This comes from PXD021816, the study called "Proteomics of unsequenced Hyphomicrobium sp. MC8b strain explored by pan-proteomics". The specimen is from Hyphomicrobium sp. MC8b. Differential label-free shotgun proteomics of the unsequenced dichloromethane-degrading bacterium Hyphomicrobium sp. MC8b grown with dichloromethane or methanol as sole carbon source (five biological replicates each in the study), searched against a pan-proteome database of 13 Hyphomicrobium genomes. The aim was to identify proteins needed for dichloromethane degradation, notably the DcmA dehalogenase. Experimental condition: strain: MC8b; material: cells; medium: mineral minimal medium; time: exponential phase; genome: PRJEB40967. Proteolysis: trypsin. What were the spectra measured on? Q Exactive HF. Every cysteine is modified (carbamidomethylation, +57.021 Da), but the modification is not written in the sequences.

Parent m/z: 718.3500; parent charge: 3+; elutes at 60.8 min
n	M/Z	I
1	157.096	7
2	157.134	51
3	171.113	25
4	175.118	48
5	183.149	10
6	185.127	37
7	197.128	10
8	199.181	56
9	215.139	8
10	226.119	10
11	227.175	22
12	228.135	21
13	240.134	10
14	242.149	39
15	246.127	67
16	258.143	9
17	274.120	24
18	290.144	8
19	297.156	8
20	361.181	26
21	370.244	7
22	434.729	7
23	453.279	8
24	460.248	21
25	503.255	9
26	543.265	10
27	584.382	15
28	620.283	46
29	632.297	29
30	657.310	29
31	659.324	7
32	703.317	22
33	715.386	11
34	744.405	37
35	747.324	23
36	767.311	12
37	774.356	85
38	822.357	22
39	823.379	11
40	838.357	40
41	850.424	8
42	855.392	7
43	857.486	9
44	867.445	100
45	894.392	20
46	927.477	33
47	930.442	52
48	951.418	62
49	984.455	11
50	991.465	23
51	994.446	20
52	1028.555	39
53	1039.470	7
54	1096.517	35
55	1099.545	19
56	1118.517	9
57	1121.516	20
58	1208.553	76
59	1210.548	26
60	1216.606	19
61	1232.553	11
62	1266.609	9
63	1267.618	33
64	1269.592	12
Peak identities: 290.14 -> y2, 361.18 -> y3, 460.25 -> y4, 620.28 -> y5, 767.31 -> y6, 838.36 -> y7, 994.45 -> y9, 984.46 -> y19++, 370.24 -> b4, 584.38 -> b6, 744.41 -> b7, 857.49 -> b8, 1028.56 -> b11, 1216.61 -> b13, 703.32 -> y6-CH4SO, 774.36 -> y7-CH4SO, 930.44 -> y9-CH4SO, 1232.55 -> y13-CH4SO, 453.28 -> b5-H2O
Sequence: KGLATLCIGGGMGVAM[Oxidation]CVARD
Confidence: secure, 99%
PTMs: oxidation on M16
Elemental formula: C87H153N27O28S4
Precursor error: +1.0 ppm
Order taken from the database: K1-G2, L3-A4, T5-L6, R20-D21
Probably mixed in: ALGIGVSTSVGIGGDPINGSSHR, charge 3, m/z 717.71; its peaks: 175.12 -> y1, 185.13 -> b2, 242.15 -> b3, 543.27 -> y5, 867.45 -> y8, 1266.61 -> y13